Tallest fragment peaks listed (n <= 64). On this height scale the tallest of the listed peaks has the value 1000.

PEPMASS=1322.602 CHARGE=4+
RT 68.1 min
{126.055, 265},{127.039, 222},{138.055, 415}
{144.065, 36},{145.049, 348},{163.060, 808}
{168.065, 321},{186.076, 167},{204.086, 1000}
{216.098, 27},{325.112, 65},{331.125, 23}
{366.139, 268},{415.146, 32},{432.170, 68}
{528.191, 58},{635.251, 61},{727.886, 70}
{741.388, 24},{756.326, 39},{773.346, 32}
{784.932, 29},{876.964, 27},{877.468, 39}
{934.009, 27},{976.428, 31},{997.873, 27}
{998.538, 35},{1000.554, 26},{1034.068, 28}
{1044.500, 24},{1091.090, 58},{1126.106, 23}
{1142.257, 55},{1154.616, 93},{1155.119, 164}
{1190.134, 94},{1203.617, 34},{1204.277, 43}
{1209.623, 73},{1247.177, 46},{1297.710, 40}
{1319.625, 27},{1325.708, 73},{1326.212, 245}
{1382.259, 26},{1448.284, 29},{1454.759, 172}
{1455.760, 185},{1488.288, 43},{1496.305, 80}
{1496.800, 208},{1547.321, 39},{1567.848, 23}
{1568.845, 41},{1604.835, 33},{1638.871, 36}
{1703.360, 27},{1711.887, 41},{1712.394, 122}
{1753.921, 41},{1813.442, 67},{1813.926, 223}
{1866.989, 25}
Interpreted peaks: none
ID: not identified
Measured neutral mass: 5286.379 Da

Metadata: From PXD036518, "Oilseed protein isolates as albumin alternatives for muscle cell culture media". Recorded for this sample: organism: Glycine max; material: soybean protein isolate; extract: alkaline extraction, acid precipitation, soluble at pH 7.2, ultrafiltration 3 kDa. The digesting enzyme was trypsin. How were the spectra acquired? On Orbitrap Exploris 480, using HCD.